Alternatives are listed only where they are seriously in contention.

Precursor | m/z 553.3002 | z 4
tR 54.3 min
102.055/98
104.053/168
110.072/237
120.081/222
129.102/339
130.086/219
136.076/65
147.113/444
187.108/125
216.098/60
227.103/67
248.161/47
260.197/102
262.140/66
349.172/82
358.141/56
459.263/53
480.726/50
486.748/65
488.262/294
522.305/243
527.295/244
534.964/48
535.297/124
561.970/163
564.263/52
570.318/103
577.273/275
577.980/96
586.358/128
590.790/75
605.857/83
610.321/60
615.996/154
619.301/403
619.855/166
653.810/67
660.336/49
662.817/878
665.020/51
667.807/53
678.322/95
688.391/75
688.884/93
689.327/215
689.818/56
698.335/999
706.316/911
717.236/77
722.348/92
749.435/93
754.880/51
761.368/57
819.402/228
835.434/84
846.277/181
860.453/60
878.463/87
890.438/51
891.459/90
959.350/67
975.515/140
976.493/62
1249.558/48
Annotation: 147.113 (y1) | 722.348 (y6) | 835.434 (y7) | 486.748 (y8²⁺) | 561.970 (y15³⁺) | 527.295 (b5) | 570.318 (b11²⁺) | 619.855 (b12²⁺) | 688.391 (b13²⁺) | 459.263 (b13³⁺) | 534.964 (b15³⁺) | 577.980 (b16³⁺) | 615.996 (b17³⁺) | 665.020 (b18³⁺) | 129.102 (y1-H2O) | 130.086 (y1-NH3) | 891.459 (y16-NH3²⁺) | 102.055 (imm(E)) | 110.072 (imm(H)) | 120.081 (imm(F))
Proposed peptides: {"RLAADGRGLQTVHINENFAK": "99%"}
Mods: none
Monoisotopic mass: 2209.1716 Da
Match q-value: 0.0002
Protein: SNW domain-containing protein 1 (Snw1, Q9CSN1)
Organism: Mus musculus
Order not shown by the fragments: R1-D5, G6-T11
Probable co-eluting peptide: GRTFDEIASGFRQGGASQSDK/4 at m/z 554.27, with 262.140 (y2) | 349.172 (y3) | 564.263 (y5) | 577.273 (b5) | 706.316 (b6) | 819.402 (b7) | 890.438 (b8)

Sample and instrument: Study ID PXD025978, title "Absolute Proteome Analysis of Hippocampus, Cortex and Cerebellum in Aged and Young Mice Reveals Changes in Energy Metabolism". Material from Mus musculus was analysed. Sample details: strain: C57BL/10J; extract: SDS lysate, MED FASP LysC and trypsin digest. The proteins underwent trypsin digestion. Fragmentation: HCD; instrument: Q Exactive HF.